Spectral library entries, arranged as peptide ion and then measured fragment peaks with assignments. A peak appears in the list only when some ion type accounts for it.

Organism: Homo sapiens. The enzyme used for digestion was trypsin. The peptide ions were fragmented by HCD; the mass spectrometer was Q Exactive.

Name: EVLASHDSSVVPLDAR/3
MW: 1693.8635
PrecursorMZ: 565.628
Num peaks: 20
102.055 13 a1
110.071 54 immonium H
112.087 6 immonium R-NH3
158.092 7 y1-NH3
175.118 22 y1
185.128 7 internal-LA
201.123 89 a2
225.097 8 internal-SH
229.117 27 b2
246.156 80 y2
286.163 42 y5++
361.180 10 y3
474.264 7 y4
571.318 100 y5
670.383 9 y6
734.345 6 b7-H2O
839.375 7 b8
908.402 25 b9-H2O
926.414 14 b9
1007.469 15 b10-H2O
Confidence: very high

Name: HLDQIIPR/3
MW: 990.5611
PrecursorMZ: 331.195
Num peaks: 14
110.071 59 immonium H
112.087 6 immonium R-NH3
158.092 12 y1-NH3
175.118 93 y1
223.155 30 a2
251.150 41 b2
255.144 18 y2-NH3
272.171 100 y2
348.167 29 b3-H2O
366.176 20 b3
385.255 30 y3
476.225 10 b4-H2O
494.234 43 b4
607.314 9 b5
Confidence: very high